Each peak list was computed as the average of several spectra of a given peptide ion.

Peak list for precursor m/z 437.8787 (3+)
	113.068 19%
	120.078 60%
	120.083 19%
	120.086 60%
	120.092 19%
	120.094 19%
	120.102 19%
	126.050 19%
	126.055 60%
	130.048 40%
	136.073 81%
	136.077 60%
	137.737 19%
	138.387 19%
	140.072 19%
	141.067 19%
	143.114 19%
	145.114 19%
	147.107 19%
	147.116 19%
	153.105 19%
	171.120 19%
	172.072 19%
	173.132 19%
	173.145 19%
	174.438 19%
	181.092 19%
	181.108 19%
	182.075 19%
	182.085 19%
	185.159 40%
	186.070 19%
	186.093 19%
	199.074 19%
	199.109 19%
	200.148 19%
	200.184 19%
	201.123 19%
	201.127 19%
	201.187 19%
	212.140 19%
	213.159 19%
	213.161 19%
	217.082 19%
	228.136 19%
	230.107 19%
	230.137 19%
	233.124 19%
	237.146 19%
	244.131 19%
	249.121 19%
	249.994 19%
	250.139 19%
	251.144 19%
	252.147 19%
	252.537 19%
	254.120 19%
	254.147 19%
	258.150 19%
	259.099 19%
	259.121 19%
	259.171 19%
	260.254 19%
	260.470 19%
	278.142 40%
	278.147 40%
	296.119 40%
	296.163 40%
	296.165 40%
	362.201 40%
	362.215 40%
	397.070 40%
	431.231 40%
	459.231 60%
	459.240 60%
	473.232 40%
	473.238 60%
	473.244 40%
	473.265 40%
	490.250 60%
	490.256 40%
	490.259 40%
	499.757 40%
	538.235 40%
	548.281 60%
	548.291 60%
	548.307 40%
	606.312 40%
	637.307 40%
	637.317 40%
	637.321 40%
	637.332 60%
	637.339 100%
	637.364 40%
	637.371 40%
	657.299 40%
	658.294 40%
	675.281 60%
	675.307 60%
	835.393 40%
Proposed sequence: ESPPTYFQTNK, confident, 99%
Calculated mass: 1310.6143 Da
Residues whose order the peaks leave open: E1-S2, P4-Y6, T9-N10
Explained peaks: 147.116 [y1], 362.201 [y3], 490.259 [y4], 637.332 [y5], 499.757 [y8++], 548.281 [y9++], 217.082 [b2], 675.307 [b6], 244.131 [y2-NH3], 473.238 [y4-NH3], 199.074 [b2-H2O], 296.119 [b3-H2O], 657.299 [b6-H2O], 120.083 [imm. F], 136.077 [imm. Y]

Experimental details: Source organism: Zea mays. Fragmentation = CID.